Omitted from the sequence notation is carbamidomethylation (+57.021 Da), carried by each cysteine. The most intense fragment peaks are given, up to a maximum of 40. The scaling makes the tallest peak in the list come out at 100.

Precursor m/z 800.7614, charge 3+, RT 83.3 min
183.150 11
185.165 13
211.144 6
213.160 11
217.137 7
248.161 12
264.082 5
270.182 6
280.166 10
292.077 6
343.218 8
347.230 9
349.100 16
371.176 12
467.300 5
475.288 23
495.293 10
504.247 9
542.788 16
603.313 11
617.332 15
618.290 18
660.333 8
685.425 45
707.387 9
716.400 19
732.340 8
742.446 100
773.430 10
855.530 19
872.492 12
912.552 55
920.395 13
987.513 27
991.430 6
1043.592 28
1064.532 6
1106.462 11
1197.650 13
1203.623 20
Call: IVGFAEVGVDPLCMGIGPIGAVTK, 99%
Modifications: only the fixed ones | Elemental formula: C108H178N26O31S2 | Monoisotopic mass: 2399.2593 Da | Precursor error: +1.3 ppm | Bonds covered: 15 of 23 | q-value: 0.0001 | Organism: Psylliodes chrysocephalus | Neutral mass: 2399.262 Da
Fragment ions:
  183.150 int. PL-CO
  185.165 a2
  211.144 int. PL
  213.160 b2
  248.161 y2
  264.082 int. CM-CO
  270.182 b3
  292.077 int. CM
  343.218 y7^2
  347.230 y3
  349.100 int. CMG
  371.176 int. PLC
  475.288 y5
  617.332 b6
  685.425 y7
  707.387 y14^2
  716.400 b7
  742.446 y8
  855.530 y9
  872.492 b9
  912.552 y10
  987.513 b10
  1043.592 y11
  1197.650 b12
  1203.623 y12

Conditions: The sample comes from Psylliodes chrysocephalus. Proteolysis was carried out with trypsin. Instrument: Q Exactive, HCD.